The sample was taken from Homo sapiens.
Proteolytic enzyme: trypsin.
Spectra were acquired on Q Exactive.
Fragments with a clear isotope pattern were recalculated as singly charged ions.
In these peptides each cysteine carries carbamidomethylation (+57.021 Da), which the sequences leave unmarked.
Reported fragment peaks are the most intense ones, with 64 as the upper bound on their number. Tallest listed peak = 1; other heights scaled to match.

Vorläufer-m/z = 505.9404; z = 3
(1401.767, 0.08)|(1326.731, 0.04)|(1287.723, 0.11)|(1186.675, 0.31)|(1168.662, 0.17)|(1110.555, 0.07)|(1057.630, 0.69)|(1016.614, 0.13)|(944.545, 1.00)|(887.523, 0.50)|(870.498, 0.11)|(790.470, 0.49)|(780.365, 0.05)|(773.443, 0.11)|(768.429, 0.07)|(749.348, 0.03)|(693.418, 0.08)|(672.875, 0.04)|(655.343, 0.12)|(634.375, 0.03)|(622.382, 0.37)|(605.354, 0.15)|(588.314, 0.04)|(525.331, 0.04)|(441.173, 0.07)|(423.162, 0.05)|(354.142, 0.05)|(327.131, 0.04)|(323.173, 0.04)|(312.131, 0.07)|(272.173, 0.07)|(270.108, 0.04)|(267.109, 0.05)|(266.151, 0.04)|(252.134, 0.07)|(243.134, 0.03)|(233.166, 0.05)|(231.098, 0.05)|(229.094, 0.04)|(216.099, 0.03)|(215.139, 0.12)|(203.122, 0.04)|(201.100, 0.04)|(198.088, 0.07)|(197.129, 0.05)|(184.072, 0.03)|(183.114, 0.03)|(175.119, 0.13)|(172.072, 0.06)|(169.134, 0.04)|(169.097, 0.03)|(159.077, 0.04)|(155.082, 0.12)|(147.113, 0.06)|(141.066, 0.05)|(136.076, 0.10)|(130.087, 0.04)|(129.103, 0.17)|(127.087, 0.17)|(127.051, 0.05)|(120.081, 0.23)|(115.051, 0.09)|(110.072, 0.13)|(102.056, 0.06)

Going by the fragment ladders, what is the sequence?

Precursor neutral mass is 1514.799 Da (m/z 505.9404, charge state 3+).

Reading from the C-terminal end, the y series starts at water plus a proton (19.018):
y1 175.119: +156.101 = R
y2 272.173: +97.054 = P
y4 525.331: +253.158 = possibly P + R (order not shown)
y5 622.382: +97.051 = P
y6 693.418: +71.036 = A
y7 790.470: +97.052 = P
y8 887.523: +97.053 = P
y9 944.545: +57.022 = G
y10 1057.630: +113.085 = L/I
y11 1186.675: +129.045 = E
y12 1287.723: +101.048 = T
y 1401.767: +114.044 = possibly N, or G + G
The last y ion falls 114.04 short of MH+, which corresponds to possibly N, or G + G

Series: b; read from: N-terminus; start: a proton (1.007):
b 115.051: +114.044 = possibly N, or G + G
b 172.072: +57.021 = G
b 229.094: +57.022 = G

Combined: (114.044 Da)GGTELGPPAP(253.158 Da)PR. These steps give only the mass of each gap. L stands for leucine or isoleucine, which have the same mass.

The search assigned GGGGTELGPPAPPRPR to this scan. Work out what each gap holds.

GG weighs 114.043, for the gap of 114.044.
PR weighs 253.154, for the gap of 253.158.
Whole peptide: calculated 1514.795 Da, measured 1514.799.

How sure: 99%
Ions assigned: y1 175.119, y2 272.173, y4 525.331, y5 622.382, y6 693.418, y7 790.470, y8 887.523, y9 944.545, y10 1057.630, y11 1186.675, y12 1287.723, y13++ 672.875, y14 1401.767, b2 115.051, b3 172.072, b4 229.094, y5-NH3 605.354, y7-NH3 773.443, y8-NH3 870.498, y11-H2O 1168.662, y13-H2O 1326.731, b5-H2O 312.131, b6-H2O 441.173, a4 201.100, internal GP-CO 127.087, internal GT-H2O 141.066, internal GP 155.082, internal GT 159.077, internal PA 169.097, internal GGT-H2O 198.088, internal EL-CO 215.139, internal GGT 216.099, internal TE 231.098, internal EL 243.134, internal GPP 252.134, internal PPA 266.151, internal GPPA 323.173, immonium E 102.056